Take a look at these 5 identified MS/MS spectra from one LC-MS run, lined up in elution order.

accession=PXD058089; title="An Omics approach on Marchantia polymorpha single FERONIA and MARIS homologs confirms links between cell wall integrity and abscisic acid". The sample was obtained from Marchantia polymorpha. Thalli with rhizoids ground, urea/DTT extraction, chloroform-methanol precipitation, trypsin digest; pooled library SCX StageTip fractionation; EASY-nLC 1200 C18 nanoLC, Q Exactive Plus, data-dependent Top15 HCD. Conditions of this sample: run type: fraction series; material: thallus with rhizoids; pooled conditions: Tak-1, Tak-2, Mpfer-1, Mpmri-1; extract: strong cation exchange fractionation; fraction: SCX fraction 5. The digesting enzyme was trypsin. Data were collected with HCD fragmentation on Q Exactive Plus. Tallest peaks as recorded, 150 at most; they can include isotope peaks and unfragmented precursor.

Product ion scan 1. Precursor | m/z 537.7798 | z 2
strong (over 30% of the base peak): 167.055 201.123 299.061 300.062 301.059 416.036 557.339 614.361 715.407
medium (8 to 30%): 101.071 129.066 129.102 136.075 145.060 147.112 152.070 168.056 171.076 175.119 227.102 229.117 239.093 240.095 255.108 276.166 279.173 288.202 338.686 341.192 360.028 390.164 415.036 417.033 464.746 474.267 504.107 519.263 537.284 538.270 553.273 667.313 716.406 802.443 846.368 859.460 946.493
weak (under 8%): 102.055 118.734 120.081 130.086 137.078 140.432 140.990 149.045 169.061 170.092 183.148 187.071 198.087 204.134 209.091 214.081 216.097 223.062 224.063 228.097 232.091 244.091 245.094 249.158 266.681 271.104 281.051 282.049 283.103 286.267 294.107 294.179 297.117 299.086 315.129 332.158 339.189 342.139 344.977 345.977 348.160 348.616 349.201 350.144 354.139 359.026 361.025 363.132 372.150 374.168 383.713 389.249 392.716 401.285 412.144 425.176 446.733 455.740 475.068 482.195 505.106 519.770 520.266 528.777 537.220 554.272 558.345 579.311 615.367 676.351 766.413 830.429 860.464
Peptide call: GASGSTGPALTR, 99%
Calculated mass: 1073.5465 Da | From protein: TRF2/HOY1 PH-like domain-containing protein (AXG93_2145s1890, A0A176VYK3) | Residues: 127-138 | Stretches of unproven order: G1-A2, P8-A9
Ions assigned:
y6: 614.361
y7: 715.407
y5: 557.339
y8: 802.443
y9: 859.460
b2: 129.066
y1: 175.119
a2: 101.071
y10: 946.493
y2: 276.166
b4-18: 255.108
y10-18^2: 464.746
y7 iso1: 716.406
b3: 216.097
y6 iso1: 615.367
y8-18^2: 392.716
y7-18^2: 349.201
y3: 389.249
b5-18: 342.139
y9 iso1: 860.464
b3-18: 198.087
internal SGS-18: 214.081
internal SGS: 232.091
y5 iso1: 558.345
p-18^2: 528.777

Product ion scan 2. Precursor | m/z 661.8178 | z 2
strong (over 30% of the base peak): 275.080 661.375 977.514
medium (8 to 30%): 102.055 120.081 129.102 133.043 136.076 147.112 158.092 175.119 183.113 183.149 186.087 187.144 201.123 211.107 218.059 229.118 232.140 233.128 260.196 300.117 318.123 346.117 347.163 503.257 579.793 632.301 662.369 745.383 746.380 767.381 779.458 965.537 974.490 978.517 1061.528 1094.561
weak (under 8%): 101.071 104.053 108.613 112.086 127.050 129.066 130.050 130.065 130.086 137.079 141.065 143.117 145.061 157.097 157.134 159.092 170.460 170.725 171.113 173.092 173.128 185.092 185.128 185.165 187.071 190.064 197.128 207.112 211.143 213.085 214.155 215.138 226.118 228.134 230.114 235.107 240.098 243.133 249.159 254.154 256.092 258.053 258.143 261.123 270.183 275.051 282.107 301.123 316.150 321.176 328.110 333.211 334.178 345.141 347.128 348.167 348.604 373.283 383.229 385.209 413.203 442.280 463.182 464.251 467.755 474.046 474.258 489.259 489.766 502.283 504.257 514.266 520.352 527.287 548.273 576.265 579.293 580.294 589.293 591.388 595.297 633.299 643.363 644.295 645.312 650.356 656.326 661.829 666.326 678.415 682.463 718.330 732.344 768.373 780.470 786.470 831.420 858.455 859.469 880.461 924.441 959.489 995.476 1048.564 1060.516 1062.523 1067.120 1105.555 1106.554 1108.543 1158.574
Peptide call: C[Carbamidomethyl]GGAPITAMMSVK, 99%
Calculated mass: 1321.6192 Da | From protein: Probable ATP-dependent 6-phosphofructokinase (AXG93_2528s1340, A0A176WNN5) | Residues: 482-494 | Stretches of unproven order: C1-G2, S11-V12
Ions assigned:
b3: 275.080
y9: 977.514
y1: 147.112
b4: 346.117
y7: 767.381
y1-18: 129.102
a4: 318.123
y9 iso1: 978.517
a1: 133.043
b2: 218.059
internal GGA: 186.087
y1-17: 130.086
immonium M: 104.053
y11: 1105.555
internal APIT: 383.229
y9^2: 489.259
y3: 333.211
y8: 880.461
y4: 464.251
y6: 666.326
internal PITAM: 514.266
y9-18: 959.489
y9^2 iso1: 489.766
y10: 1048.564
y5: 595.297
internal PITAMM: 645.312
b4-18: 328.110
y11 iso1: 1106.554
a2: 190.064
internal GAP: 226.118

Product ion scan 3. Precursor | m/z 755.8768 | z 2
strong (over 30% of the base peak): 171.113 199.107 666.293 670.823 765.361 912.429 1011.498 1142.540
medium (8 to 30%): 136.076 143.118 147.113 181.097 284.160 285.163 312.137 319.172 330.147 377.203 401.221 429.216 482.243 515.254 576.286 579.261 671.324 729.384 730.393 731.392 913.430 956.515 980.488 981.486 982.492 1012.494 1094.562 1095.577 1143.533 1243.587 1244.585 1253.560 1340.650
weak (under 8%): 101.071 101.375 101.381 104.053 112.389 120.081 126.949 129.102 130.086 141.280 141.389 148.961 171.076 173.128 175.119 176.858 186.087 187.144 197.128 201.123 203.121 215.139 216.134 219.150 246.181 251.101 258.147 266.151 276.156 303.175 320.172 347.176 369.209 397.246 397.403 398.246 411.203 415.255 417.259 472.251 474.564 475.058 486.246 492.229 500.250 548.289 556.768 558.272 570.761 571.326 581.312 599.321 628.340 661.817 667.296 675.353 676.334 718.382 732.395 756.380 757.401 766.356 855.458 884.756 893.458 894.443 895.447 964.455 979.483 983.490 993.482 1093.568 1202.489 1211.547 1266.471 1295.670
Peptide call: GLPTMVFVSSDTEK, 99%
Calculated mass: 1509.7385 Da | Stretches of unproven order: G1-L2
Ions assigned:
y8: 912.429
y9: 1011.498
y12^2: 670.823
y10: 1142.540
y6: 666.293
internal PT: 199.107
y7: 765.361
b2: 171.113
internal PTM-18: 312.137
internal PTM: 330.147
internal PTMV: 429.216
y8 iso1: 913.430
a2: 143.118
y11: 1243.587
internal PT-18: 181.097
y12^2 iso1: 671.324
y12: 1340.650
internal PTMVF: 576.286
y5: 579.261
y1: 147.113
y9 iso1: 1012.494
y3: 377.203
b5-18: 482.243
y11 iso1: 1244.585
immonium F: 120.081
immonium M: 104.053
y6 iso1: 667.296
y4: 492.229
internal PTMVFV: 675.353
y12-18^2: 661.817
b5: 500.250
a6: 571.326
y1-18: 129.102
y2-18: 258.147
b6-18: 581.312
b4: 369.209
b6: 599.321
y9-18: 993.482
y2: 276.156
y1-17: 130.086

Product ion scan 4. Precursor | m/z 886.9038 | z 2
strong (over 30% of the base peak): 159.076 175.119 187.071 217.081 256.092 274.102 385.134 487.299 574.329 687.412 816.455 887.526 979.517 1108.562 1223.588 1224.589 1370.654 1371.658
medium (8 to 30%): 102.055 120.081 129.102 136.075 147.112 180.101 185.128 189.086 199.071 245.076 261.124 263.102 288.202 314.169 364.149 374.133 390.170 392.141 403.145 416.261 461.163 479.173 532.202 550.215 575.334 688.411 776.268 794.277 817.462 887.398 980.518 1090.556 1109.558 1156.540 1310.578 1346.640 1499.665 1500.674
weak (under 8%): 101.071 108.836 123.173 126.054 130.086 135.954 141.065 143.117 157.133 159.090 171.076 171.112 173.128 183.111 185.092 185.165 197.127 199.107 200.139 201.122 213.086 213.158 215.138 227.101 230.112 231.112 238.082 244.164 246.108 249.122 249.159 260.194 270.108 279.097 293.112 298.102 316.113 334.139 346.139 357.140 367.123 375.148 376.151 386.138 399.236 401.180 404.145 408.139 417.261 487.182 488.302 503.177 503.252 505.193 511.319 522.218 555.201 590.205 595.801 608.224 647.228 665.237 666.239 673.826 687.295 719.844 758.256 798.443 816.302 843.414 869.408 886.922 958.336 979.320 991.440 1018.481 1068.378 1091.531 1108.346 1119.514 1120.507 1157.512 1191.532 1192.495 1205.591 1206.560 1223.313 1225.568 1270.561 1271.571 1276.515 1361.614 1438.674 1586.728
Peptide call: DASEFDEYELSAQLR, 99%
Calculated mass: 1771.7901 Da | Stretches of unproven order: D1-A2
Ions assigned:
y10: 1223.588
y5: 574.329
y8: 979.517
y7: 816.455
y6: 687.412
y11: 1370.654
b2: 187.071
y9: 1108.562
b4-18: 385.134
y10 iso1: 1224.589
b3-18: 256.092
y11 iso1: 1371.658
internal SE: 217.081
y1: 175.119
y4: 487.299
a2: 159.076
b3: 274.102
y8 iso1: 980.518
internal SE-18: 199.071
y7 iso1: 817.462
immonium F: 120.081
y3: 416.261
b4: 403.145
y9 iso1: 1109.558
y2: 288.202
immonium Y: 136.075
y5 iso1: 575.334
y6 iso1: 688.411
internal EFD: 392.141
internal SEFD: 479.173
b5: 550.215
y9-18: 1090.556
internal SEF: 364.149
internal DE: 245.076
b5-18: 532.202
immonium E: 102.055
b7-18: 776.268
internal SE-28: 189.086
b7: 794.277
internal EFD-18: 374.133
internal FD: 263.102
b6-18: 647.228
y4 iso1: 488.302
a3: 246.108
y9-17: 1091.531
internal EY: 293.112
y10-17: 1206.560
internal LS: 201.122
b6: 665.237
internal SEF-18: 346.139
internal LS-28: 173.128
internal DEY: 408.139
b4-18 iso1: 386.138
immonium Q: 101.071
y7-18: 798.443
b4 iso1: 404.145
a5: 522.218
y13: 1586.728
a4: 375.148
internal LS-18: 183.111
b9-18: 1068.378
b6 iso1: 666.239
y3-17: 399.236
y3 iso1: 417.261

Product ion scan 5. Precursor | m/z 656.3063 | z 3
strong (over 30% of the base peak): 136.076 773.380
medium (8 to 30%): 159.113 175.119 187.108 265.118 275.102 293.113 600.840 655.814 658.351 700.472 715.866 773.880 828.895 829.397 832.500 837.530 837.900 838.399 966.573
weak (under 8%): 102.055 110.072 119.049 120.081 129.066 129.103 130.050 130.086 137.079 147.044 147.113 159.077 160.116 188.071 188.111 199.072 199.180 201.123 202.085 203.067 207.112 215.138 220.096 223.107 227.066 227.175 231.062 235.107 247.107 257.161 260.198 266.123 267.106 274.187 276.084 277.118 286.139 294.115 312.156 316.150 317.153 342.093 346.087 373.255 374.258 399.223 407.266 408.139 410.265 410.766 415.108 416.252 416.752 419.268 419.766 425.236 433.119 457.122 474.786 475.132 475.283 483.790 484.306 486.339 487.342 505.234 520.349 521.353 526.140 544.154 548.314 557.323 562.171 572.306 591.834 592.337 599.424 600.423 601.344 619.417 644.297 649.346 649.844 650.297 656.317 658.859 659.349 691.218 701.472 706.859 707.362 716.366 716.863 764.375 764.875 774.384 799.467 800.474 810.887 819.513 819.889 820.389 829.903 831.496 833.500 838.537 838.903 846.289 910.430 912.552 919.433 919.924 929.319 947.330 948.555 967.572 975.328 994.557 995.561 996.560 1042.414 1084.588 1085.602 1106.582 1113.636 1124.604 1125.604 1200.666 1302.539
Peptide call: [Acetyl]-SYEDDDSFEHTLLVVR, 99%
Calculated mass: 1965.8956 Da | From protein: NECAP PHear domain-containing protein (AXG93_4225s1270, A0A176WTF1) | Residues: 2-17 | Stretches of unproven order: none
Ions assigned:
immonium Y: 136.076
y13^2: 773.380
y14^2: 837.900
y14-18^2: 828.895
b2-18: 275.102
a2: 265.118
y13^2 iso1: 773.880
b2: 293.113
y7: 837.530
y6: 700.472
y12^2: 715.866
y1: 175.119
y10^2: 600.840
y14-18^2 iso1: 829.397
y14^2 iso1: 838.399
y11^2: 658.351
y8: 966.573
y4: 486.339
y13-18^2: 764.375
y5: 599.424
y7^2: 419.268
y3: 373.255
y2: 274.187
immonium F: 120.081
y13-18^2 iso1: 764.875
y9^2: 557.323
internal LL-28: 199.180
y13^2 iso2: 774.384
y12^2 iso1: 716.366
immonium Y iso1: 137.079
a1: 102.055
immonium H: 110.072
y9: 1113.636
y7 iso1: 838.537
y10^2 iso1: 601.344
y14-18^2 iso2: 829.903
internal YED: 408.139
y7-18^2: 410.265
y8 iso1: 967.572
y10-18^2: 591.834
y11^2 iso1: 658.859
b1: 130.050
y6 iso1: 701.472
y8-18^2: 474.786
internal DDDS: 433.119
y14^2 iso2: 838.903
internal LL: 227.175
y8^2: 483.790
y11-18^2: 649.346
y12-18^2: 706.859
internal DD: 231.062
y7-18: 819.513
y10: 1200.666
y15^2: 919.433
internal SF: 235.107
internal FE: 277.118
y2-17: 257.161
b2 iso1: 294.115
y10-18^2 iso1: 592.337
y8-18: 948.555
internal DDD: 346.087
y12-18^2 iso1: 707.362
internal SF-28: 207.112
y4 iso1: 487.342
y11-18^2 iso1: 649.844
internal EH: 267.106
y7^2 iso1: 419.766
y7-18^2 iso1: 410.766
p-18^3: 650.297
a2 iso1: 266.123
internal DS: 203.067
y3 iso1: 374.258
y5 iso1: 600.423
internal TL: 215.138
y15-18^2: 910.430
internal EDDD: 475.132
y12^2 iso2: 716.863
y9-18^2: 548.314
y8-18^2 iso1: 475.283